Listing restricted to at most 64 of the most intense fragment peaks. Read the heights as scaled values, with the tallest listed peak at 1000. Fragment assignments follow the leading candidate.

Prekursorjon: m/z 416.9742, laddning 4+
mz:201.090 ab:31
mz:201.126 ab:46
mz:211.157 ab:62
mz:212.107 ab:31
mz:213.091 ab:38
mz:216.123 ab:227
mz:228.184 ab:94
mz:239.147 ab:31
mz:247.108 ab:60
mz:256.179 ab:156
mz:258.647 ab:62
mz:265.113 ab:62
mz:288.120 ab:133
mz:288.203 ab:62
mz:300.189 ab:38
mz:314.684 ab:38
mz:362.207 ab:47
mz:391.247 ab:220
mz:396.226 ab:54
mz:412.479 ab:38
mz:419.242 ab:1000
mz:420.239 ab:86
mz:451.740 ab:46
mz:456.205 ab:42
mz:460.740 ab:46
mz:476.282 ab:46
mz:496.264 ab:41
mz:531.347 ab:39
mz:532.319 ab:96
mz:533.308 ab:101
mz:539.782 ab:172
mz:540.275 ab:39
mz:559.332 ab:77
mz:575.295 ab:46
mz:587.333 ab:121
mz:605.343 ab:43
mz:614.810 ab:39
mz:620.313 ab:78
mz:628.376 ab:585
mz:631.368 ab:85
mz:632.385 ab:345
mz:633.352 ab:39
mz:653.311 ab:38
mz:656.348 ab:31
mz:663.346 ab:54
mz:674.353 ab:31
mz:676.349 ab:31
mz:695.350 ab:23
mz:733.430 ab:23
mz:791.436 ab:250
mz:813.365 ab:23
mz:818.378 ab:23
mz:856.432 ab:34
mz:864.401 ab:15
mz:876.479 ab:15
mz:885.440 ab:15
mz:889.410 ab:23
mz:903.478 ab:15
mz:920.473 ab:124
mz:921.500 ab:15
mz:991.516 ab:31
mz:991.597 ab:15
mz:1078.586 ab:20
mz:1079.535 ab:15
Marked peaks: b3 at 419.242, y5 at 628.376, y6 at 791.436, a3 at 391.247, y9++ at 539.782, b2 at 256.179, int SAE at 288.120, y7 at 920.473, b5 at 587.333, a2 at 228.184, a5 at 559.332, b4++ at 258.647, y6++ at 396.226, y7-H2O++ at 451.740, y7++ at 460.740, y10++ at 575.295, int PASAE at 456.205, y8++ at 496.264, y11-H2O++ at 614.810, precursor-H2O++++ at 412.479, b8-H2O at 856.432, b6 at 674.353, b2-NH3 at 239.147, b6-H2O at 656.348, y8 at 991.516
Putative peptide: RVYPASAEYPDLRK, confident
Chemical formula: C75H117N21O22
Bond coverage: 8 of 13
Precursor neutral mass: 1663.868 Da
Residues whose order the peaks leave open: R1-V2, P10-K14

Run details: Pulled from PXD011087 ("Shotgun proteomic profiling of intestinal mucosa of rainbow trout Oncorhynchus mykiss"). Biological source: Oncorhynchus mykiss. Digested with trypsin. Note that the instrument was TripleTOF 5600.